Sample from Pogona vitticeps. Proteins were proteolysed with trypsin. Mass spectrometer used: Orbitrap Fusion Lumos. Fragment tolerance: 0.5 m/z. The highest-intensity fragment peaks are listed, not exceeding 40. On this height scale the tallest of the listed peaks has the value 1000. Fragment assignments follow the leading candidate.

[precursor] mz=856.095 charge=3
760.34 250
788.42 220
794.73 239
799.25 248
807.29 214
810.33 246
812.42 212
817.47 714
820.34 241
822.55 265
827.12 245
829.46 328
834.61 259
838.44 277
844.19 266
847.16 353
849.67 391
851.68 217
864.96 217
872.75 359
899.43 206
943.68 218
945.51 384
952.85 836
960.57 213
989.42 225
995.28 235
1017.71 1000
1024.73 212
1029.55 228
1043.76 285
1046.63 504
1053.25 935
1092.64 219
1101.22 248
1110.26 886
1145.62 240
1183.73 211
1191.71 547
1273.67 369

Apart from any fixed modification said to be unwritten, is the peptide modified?
Yes. Mods: carbamidomethylation on C7 and carbamidomethylation on C17.

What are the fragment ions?
y7	817.47
y8	945.51
y9	1046.63
y10	1145.62
y11	1273.67
y15^2	872.75
y16^2	952.85
y17^2	1017.71
y18^2	1053.25
y19^2	1110.26
y20^2	1191.71
y9-NH3	1029.55
y19-H2O^2	1101.22

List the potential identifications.
ALYNAEC(cam)QETIQVTKPC(cam)SPKTK - firm

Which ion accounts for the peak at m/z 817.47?
m/z 817.47 is assigned as y7, that is, the last 7 residues (PCSPKTK), charge 1+.

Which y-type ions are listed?
y7, y8, y9, y10, y11, y15, y16, y17, y18, y19 and y20.

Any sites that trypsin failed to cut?
The chain stayed uncut after K20, which makes 1.

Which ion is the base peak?
The peak at m/z 1017.71 is the ion y17^2, which here means the last 17 residues (ECQETIQVTKPCSPKTK), charge 2+.